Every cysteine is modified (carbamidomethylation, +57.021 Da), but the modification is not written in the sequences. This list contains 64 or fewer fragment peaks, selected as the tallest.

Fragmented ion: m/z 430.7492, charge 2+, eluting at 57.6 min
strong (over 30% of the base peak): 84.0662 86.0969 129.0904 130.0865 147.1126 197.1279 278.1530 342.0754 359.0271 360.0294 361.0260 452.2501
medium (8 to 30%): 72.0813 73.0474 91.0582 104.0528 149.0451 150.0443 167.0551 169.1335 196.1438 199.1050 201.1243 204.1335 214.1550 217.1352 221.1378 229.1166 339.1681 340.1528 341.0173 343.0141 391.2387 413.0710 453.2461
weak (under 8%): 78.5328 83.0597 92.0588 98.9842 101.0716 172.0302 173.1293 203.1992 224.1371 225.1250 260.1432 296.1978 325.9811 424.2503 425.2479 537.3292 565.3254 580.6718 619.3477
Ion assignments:
86.0969 immonium L/I
101.0716 a1
104.0528 immonium M
130.0865 y1-17
147.1126 y1
214.1550 a2
224.1371 b2-18
225.1250 b2-17
260.1432 y2-18
278.1530 y2
339.1681 b3-18
340.1528 b3-17
391.2387 y3
452.2501 b4-18
565.3254 b5-18
619.3477 y5
Top hit: QIDLIMK
ID confidence: high
PTMs: none
Chemical formula: C38H69N9O11S
Share of listed intensity explained: 34%
Backbone bonds with an ion: 4 of 6
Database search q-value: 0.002
From protein: Oligoendopeptidase F, putative (SPD_1571, A0A0H2ZPT7)
Protein positions: 267-273
Organism: Streptococcus pneumoniae

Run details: The study covers Streptococcus pneumoniae TIGR4 and Streptococcus pneumoniae D39. Recorded for this sample: strain: TIGR4; genotype: wild type; material: cell lysate; extract: size-exclusion fractions 4-5, >10 kDa, SDS-PAGE band. The protease used was trypsin. MS/MS acquired on Q Exactive HF.